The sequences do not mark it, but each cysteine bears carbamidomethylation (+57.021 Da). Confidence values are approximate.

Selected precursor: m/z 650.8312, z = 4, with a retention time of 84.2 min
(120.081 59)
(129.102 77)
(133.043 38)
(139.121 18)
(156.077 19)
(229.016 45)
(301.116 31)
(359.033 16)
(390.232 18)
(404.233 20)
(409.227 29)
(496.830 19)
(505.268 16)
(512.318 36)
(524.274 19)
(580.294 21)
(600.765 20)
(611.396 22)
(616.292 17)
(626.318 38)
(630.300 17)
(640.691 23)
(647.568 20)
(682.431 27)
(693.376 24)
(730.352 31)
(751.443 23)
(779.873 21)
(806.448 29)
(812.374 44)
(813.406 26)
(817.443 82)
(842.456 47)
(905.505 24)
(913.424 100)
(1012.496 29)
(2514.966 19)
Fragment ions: y1 (156.077) | y5 (626.318) | y7 (812.374) | y8 (913.424) | y9 (1012.496) | y10 2+ (580.294) | y13 2+ (730.352) | y14 2+ (779.873) | b5 (512.318) | b6 (611.396) | b7 (682.431) | b8 (842.456) | internal-NDA (301.116) | imm. F (120.081) | imm. C(cam) (133.043)
Best candidate: KGVQVVACLSVNDAFVTGEWGRAH
Confidence in the match: 0.99
Precursor error: -0.3 ppm
Protein: Peroxiredoxin-5, mitochondrial (PRDX5, P30044)
Precursor neutral mass: 2599.296 Da

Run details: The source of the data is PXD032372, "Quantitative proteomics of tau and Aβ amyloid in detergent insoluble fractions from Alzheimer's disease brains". The material is from Homo sapiens. The proteins were cleaved with Lys-N. Acquisition details: instrument Orbitrap Eclipse, fragmentation HCD.